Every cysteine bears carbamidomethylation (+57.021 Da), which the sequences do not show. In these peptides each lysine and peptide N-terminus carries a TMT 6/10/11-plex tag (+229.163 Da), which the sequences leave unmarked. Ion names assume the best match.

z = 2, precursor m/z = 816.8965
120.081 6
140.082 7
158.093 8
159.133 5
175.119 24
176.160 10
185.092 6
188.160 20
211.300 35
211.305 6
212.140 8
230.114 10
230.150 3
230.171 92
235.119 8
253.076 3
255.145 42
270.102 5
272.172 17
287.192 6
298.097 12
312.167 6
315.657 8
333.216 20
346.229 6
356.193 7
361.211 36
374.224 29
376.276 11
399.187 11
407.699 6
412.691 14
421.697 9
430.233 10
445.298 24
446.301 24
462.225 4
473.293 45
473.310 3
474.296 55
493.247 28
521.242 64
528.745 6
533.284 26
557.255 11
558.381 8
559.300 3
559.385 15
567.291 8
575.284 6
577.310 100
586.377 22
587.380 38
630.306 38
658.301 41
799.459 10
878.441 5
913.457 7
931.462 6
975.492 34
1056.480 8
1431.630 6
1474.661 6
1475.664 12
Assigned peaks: 175.12 y1+ +R, 272.17 y2+ +P, 577.31 y5+ +GFT, 878.44 y8+ +SVD, 975.49 y9+ +P, 361.21 b1+ +M, 521.24 b2+ +C, 658.30 b3+ +H, 1056.48 b7+, 528.75 b7++, 557.26 b8++ +G, 158.09 y1-NH3+, 255.15 y2-NH3+, 356.19 y3-NH3+, 559.30 y5-H2O+, 462.23 b6-H2O++, 333.22 a1+, 493.25 a2+, 630.31 a3+, 185.09 internal PS, 235.12 internal HP, 270.10 internal CH-CO, 298.10 internal CH, 399.19 internal PSVD, 120.08 Imm-F, 230.17 intact tag
Putative peptide: MCHPSVDGFTPR
How sure: 99%
Also possible: none
Modified residues: only the fixed ones; Chemical formula: C67[13C]4H110N19[15N]O20S2; Monoisotopic mass: 1631.7751 Da; Protein match: Carbamoyl-phosphate synthase [ammonia], mitochondrial (Cps1, Q8C196); Location: 815-826; Protein's organism: Mus musculus; Residues whose order the peaks leave open: S5-D7, F9-T10

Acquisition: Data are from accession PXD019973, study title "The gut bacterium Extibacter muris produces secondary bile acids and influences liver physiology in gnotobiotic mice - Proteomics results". Source species: Mus musculus. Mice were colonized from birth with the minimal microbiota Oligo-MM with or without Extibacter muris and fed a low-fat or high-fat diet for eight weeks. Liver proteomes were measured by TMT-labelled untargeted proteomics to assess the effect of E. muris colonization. Sample details: material: liver. Digestion of the proteins employed trypsin. Which instrument? Q Exactive HF.